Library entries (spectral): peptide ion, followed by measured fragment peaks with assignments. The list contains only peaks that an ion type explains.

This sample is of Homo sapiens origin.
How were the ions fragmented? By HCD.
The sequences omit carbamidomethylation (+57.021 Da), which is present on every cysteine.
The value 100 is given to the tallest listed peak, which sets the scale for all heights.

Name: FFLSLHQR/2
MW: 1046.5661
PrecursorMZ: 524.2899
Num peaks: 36
110.071 6 Imm-H
120.081 75 Imm-F
173.129 2 internal LS-CO
175.119 13 y1
201.123 2 internal LS
233.164 7 internal FL-CO
261.158 3 internal FL
266.123 2 internal HQ
267.149 81 a2
277.163 2 y4²⁺
286.150 2 y2-NH3
295.144 46 b2
303.177 11 y2
311.673 2 y5-H2O²⁺
320.679 8 y5²⁺
330.180 3 internal FLS-H2O
348.192 2 internal FLS
368.216 2 y6-H2O²⁺
377.221 20 y6²⁺
408.227 4 b3
423.209 3 y3-NH3
440.236 25 y3
441.749 1 y7-H2O²⁺
450.755 13 y7²⁺
477.246 4 b4-H2O
495.258 2 b4
536.291 2 y4-NH3
553.320 19 y4
622.339 2 y5-H2O
623.329 4 y5-NH3
640.351 85 y5
735.428 3 y6-H2O
736.411 6 y6-NH3
745.403 1 b6
753.435 100 y6
900.502 14 y7
P(correct): 99%

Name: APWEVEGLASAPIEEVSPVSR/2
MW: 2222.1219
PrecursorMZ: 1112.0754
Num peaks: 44
141.103 12 a2
159.092 25 Imm-W
169.098 14 b2
175.120 10 y1
256.145 19 internal PW-CO
262.152 8 y2
284.141 40 internal PW
316.130 13 internal WE
355.179 22 b3
413.184 74 internal PWE
415.197 8 internal WEV
456.227 15 a4
458.275 39 y4
466.208 6 b4-H2O
484.219 60 b4
512.253 51 internal PWEV
545.307 42 y5
555.298 25 a5
565.283 8 b5-H2O
583.291 40 b5
641.295 22 internal PWEVE
644.377 18 y6
684.335 7 a6
694.323 7 b6-H2O
698.318 8 internal PWEVEG
712.334 32 b6
769.356 17 b7
773.420 18 y7
854.443 21 a8
864.430 8 b8-H2O
882.440 41 b8
902.460 13 y8
953.476 23 b9
1022.503 13 b10-H2O
1040.516 7 b10
1093.539 11 b11-H2O
1103.562 13 precursor-NH3²⁺
1183.635 56 y11
1270.672 100 y12
1341.708 98 y13
1454.795 19 y14
1511.813 56 y15
1640.860 39 y16
1739.932 15 y17
P(correct): 99%

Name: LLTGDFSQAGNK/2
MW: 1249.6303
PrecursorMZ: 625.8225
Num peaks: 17
101.072 10 Imm-Q
120.081 27 Imm-F
129.103 70 y1-H2O
130.087 11 y1-NH3
147.113 17 y1
199.181 100 a2
227.176 40 b2
274.104 16 internal TGD
318.178 9 y3
389.215 19 y4
517.275 8 y5
604.305 25 y6
616.813 14 precursor-H2O²⁺
751.375 29 y7
866.400 14 y8
923.424 37 y9
1024.470 85 y10
P(correct): 99%